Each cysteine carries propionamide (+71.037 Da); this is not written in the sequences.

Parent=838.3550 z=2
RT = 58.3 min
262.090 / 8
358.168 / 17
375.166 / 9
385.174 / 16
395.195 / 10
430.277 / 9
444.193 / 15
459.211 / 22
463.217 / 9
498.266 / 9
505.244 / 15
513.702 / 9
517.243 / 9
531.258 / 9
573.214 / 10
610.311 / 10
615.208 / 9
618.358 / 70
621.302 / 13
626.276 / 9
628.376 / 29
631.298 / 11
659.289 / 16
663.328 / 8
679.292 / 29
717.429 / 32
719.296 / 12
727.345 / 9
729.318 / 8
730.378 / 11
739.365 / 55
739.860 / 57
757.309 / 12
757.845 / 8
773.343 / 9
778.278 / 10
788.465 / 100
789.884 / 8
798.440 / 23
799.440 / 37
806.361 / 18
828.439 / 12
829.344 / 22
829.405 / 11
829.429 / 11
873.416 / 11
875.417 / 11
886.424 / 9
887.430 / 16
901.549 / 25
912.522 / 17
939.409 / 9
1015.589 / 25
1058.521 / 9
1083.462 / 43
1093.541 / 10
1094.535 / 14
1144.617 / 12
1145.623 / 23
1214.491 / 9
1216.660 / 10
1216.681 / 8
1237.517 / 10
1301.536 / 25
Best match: GM(+15.99)GLSMGSM(+15.99)ICGWDK
Confidence: near certain, 99%
Calculated mass: 1674.6874 Da
Protein's organism: Homo sapiens
Precursor neutral mass: 1674.695 Da
Identified fragments: y9 (1083.46), y5 (679.29), y11 (1301.54), p-18^2+ (829.34), b5-18 (444.19), y4 (505.24), b8-18 (719.30), b4 (375.17), y10 (1214.49), y7 (939.41), b3 (262.09)
Probable second peptide in the scan: TVEEAENIAVTSGVVR, 2+, precursor 837.44. Ions: y4 (430.28), b4 (459.21), y6 (618.36), b6 (659.29), y7 (717.43), y8 (788.47), b8 (886.42), y9 (901.55), y10 (1015.59)

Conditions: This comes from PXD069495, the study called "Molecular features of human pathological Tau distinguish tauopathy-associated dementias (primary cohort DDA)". organism=Homo sapiens. Experimental condition: material: cerebral cortex; clinical group: chronic traumatic encephalopathy; extract: sarkosyl-insoluble fraction. Protein digestion was performed with trypsin. Data were collected on timsTOF Pro.